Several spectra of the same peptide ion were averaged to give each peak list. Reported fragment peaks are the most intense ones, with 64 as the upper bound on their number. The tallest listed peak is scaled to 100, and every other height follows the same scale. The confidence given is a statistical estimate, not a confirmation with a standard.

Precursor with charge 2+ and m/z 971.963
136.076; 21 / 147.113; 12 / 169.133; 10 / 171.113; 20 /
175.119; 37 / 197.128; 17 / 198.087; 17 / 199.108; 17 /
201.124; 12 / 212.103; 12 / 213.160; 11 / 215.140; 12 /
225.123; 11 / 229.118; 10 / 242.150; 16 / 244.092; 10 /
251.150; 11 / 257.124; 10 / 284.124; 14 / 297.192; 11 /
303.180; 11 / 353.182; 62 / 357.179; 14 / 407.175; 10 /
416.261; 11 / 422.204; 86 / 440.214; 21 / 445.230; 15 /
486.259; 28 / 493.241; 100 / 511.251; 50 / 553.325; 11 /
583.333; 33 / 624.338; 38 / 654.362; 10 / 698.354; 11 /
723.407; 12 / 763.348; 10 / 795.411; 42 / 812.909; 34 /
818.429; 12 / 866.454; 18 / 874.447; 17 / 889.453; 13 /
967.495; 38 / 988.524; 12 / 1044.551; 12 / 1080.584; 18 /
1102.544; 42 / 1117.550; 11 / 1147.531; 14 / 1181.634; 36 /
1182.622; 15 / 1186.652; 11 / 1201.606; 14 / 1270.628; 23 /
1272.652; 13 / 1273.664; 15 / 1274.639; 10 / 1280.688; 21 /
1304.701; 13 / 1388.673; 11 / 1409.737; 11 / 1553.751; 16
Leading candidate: AQNNQDAVMPGYTHLQR
Chance of being right: 0.99
PTMs: none
Formula: C81H127N27O27S
From protein: Argininosuccinate lyase (argH, P11447)
Taxon: Escherichia coli
Peak assignments:
136.076; 21 <imm. Y> / 147.113; 12 <?> / 169.133; 10 <?> / 171.113; 20 <?> /
175.119; 37 <y1> / 197.128; 17 <?> / 198.087; 17 <?> / 199.108; 17 <?> /
201.124; 12 <?> / 212.103; 12 <?> / 213.160; 11 <?> / 215.140; 12 <?> /
225.123; 11 <?> / 229.118; 10 <?> / 242.150; 16 <?> / 244.092; 10 <?> /
251.150; 11 <?> / 257.124; 10 <?> / 284.124; 14 <?> / 297.192; 11 <?> /
303.180; 11 <y2> / 353.182; 62 <?> / 357.179; 14 <?> / 407.175; 10 <?> /
416.261; 11 <y3> / 422.204; 86 <?> / 440.214; 21 <?> / 445.230; 15 <?> /
486.259; 28 <y8^2> / 493.241; 100 <?> / 511.251; 50 <?> / 553.325; 11 <y4> /
583.333; 33 <?> / 624.338; 38 <?> / 654.362; 10 <y5> / 698.354; 11 <?> /
723.407; 12 <?> / 763.348; 10 <?> / 795.411; 42 <?> / 812.909; 34 <?> /
818.429; 12 <?> / 866.454; 18 <?> / 874.447; 17 <y7> / 889.453; 13 <?> /
967.495; 38 <?> / 988.524; 12 <?> / 1044.551; 12 <?> / 1080.584; 18 <?> /
1102.544; 42 <y9> / 1117.550; 11 <?> / 1147.531; 14 <?> / 1181.634; 36 <?> /
1182.622; 15 <?> / 1186.652; 11 <?> / 1201.606; 14 <y10> / 1270.628; 23 <?> /
1272.652; 13 <y11> / 1273.664; 15 <y11 M+1> / 1274.639; 10 <?> / 1280.688; 21 <?> /
1304.701; 13 <?> / 1388.673; 11 <?> / 1409.737; 11 <?> / 1553.751; 16 <?>

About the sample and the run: Organism(s): Escherichia coli. Fragmentation: HCD.